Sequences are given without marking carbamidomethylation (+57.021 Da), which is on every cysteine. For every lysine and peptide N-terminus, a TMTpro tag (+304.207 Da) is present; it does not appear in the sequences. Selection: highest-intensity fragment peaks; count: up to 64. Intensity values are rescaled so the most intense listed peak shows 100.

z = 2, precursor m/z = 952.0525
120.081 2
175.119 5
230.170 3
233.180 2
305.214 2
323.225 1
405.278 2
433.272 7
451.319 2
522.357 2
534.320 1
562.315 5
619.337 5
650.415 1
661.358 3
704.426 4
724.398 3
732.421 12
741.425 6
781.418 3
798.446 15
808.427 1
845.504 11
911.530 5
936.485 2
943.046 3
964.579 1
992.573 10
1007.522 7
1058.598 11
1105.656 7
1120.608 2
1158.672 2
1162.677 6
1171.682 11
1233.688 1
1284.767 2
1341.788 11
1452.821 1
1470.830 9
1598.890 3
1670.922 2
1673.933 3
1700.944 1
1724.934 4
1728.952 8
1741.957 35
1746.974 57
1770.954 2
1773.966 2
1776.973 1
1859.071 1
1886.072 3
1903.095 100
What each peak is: 175.119 y1 | 741.425 y7 | 798.446 y8 | 911.530 y9 | 1058.598 y10 | 1171.682 y11 | 1284.767 y12 | 1341.788 y13 | 1470.830 y14 | 433.272 b1 | 562.315 b2 | 619.337 b3 | 732.421 b4 | 845.504 b5 | 992.573 b6 | 1105.656 b7 | 1162.677 b8 | 724.398 y7-NH3 | 781.418 y8-NH3 | 1452.821 y14-H2O | 405.278 a1 | 534.320 a2 | 704.426 a4 | 964.579 a6 | 943.046 precursor-H2O++ | 1903.095 precursor | 120.081 Imm-F | 305.214 cleaved tag
Leading candidate: QEGIIFIGPPSTAIR
Posterior probability: 0.99
Mass error: +0.3 ppm | Share of listed intensity explained: 63% | Cleavages seen: 9 of 14 | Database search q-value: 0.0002 | Taxon: Rattus norvegicus | Measured neutral mass: 1902.090 Da

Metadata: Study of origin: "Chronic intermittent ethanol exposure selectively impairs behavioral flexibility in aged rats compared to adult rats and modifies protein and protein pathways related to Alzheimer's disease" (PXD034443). Sample: Rattus norvegicus. Experimental condition: material: hippocampus; time: young adult (8 weeks old at start); tmt mix: ethanol gavage and water gavage rats; fraction: 8. Digestion: trypsin. Source instrument: Q Exactive HF.